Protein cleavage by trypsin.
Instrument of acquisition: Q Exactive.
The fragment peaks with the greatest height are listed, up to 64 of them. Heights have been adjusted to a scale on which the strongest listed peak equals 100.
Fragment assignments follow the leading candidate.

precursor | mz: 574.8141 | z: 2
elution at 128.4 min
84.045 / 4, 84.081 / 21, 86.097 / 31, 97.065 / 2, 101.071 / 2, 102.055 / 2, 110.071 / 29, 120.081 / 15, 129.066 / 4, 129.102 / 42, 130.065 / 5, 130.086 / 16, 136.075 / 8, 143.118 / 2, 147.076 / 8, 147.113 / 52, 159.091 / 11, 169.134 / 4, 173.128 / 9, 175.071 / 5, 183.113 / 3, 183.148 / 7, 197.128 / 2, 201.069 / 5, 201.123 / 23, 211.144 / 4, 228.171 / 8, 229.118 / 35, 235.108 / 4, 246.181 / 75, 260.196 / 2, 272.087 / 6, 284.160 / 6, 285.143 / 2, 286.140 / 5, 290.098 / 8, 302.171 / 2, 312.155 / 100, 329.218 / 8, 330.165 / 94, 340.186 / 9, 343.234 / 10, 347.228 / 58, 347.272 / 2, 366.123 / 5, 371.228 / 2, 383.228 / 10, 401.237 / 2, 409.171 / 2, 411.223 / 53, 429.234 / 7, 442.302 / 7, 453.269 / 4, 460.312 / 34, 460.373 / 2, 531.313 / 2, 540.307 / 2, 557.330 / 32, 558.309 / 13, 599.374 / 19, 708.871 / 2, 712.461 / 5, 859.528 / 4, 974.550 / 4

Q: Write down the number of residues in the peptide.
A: Its length is 10 residues.

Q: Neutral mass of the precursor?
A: The value is 1147.614 Da, the product of (m/z − 1.00728) and 2.

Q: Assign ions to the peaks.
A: y1 +K at 147.11, y2 +L at 260.20, y5 +PIE at 599.37, y6 +L at 712.46, y7 +F at 859.53, y8 +D at 974.55, b2 +SS at 175.07, b3 +D at 290.10, y1-H2O at 129.10, y1-NH3 at 130.09, y3-H2O at 371.23, b3-H2O at 272.09, a2 at 147.08, Imm-E-H2O at 84.05, Imm-K-NH3 at 84.08, Imm-L/I at 86.10, Imm-E at 102.06, Imm-F at 120.08

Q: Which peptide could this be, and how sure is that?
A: SSDFLPIELK [confident]